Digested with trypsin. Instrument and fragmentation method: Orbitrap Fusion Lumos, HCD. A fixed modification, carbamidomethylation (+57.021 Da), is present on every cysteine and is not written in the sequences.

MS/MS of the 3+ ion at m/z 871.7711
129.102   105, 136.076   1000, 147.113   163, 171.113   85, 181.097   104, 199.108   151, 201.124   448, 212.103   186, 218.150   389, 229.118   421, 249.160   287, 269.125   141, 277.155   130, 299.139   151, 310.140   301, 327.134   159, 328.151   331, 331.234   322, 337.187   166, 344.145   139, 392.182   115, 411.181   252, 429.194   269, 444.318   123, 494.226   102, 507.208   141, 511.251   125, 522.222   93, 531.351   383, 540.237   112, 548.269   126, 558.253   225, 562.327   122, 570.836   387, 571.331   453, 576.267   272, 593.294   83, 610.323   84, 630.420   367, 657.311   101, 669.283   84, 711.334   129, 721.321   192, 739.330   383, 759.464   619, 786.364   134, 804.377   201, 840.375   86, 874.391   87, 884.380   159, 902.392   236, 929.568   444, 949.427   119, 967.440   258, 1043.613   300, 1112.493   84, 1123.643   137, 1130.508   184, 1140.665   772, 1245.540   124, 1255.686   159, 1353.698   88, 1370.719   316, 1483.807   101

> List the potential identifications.
VEPTETFYYIDDPNGLEVSIIAK [very high]

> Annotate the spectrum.
129.102 -> y1-H2O, 136.076 -> imm. Y, 147.113 -> y1, 171.113 -> int GL, 181.097 -> int PT-H2O, 199.108 -> int PT, 201.124 -> a2, 212.103 -> int PN, 218.150 -> y2, 229.118 -> b2, 249.160 -> int YI-CO, 269.125 -> int PNG, 277.155 -> int YI, 299.139 -> int YY-CO, 310.140 -> int EPT-H2O, 327.134 -> int YY, 328.151 -> int EPT, 331.234 -> y3, 344.145 -> int IDD, 392.182 -> int YID, 444.318 -> y4, 507.208 -> int YIDD, 511.251 -> int PNGLE, 531.351 -> y5, 562.327 -> y11-NH3++, 570.836 -> y11++, 576.267 -> int PTETF, 610.323 -> int PNGLEV, 630.420 -> y6, 657.311 -> b6, 739.330 -> int PTETFY, 759.464 -> y7, 786.364 -> b7-H2O, 804.377 -> b7, 929.568 -> y9, 949.427 -> b8-H2O, 967.440 -> b8, 1043.613 -> y10, 1112.493 -> b9-H2O, 1123.643 -> y11-NH3, 1130.508 -> b9, 1140.665 -> y11, 1255.686 -> y12, 1353.698 -> y13-NH3, 1370.719 -> y13, 1483.807 -> y14

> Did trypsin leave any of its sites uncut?
Count: 0.